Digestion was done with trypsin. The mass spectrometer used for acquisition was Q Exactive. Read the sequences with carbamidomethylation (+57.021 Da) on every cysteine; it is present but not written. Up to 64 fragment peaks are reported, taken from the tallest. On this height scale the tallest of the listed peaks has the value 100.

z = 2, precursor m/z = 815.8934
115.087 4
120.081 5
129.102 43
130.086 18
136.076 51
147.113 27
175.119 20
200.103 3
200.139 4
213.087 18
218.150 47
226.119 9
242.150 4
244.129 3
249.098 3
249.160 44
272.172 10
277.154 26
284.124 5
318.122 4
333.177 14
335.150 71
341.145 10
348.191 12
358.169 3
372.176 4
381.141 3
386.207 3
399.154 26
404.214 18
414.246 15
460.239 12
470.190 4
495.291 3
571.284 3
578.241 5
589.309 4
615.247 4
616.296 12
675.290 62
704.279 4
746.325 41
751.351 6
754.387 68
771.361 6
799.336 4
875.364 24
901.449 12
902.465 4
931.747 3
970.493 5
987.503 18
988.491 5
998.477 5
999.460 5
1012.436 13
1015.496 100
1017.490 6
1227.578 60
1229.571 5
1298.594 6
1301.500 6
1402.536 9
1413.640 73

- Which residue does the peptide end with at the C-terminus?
  Lysine, i.e. K.

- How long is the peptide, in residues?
  Its length is 16 residues.

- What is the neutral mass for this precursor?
  1629.772 Da, obtained as 2 × (m/z − 1.00728).

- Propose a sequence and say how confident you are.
  GTVRPAGDFNPDADAK [confident]

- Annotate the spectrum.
  b10 at 1015.496, b14 at 1413.640, b8 at 754.387, b12 at 1227.578, y2 at 218.150, y1-H2O at 129.102, y1 at 147.113, int(PDAD) at 399.154, a10 at 987.503, int(PD) at 213.087, y1-NH3 at 130.086, y4 at 404.214, b4 at 414.246, y3 at 333.177, y6 at 616.296, b9 at 901.449, int(PAGD) at 341.145, int(PAG) at 226.119, b10-NH3 at 998.477, int(PDA) at 284.124, immonium F at 120.081, y2-H2O at 200.139, int(PDADA) at 470.190, y4-H2O at 386.207

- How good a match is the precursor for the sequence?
  m/z calculated: 815.8946. Resulting error: -1.5 ppm.

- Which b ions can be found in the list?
  b4, b8, b9, b10, b12 and b14.

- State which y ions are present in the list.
  y1, y2, y3, y4 and y6.

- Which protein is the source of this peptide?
  Annexin A6 (ANXA6, A0AC11BTE7), residues 435 to 450 (other genes whose proteins hold it: 1).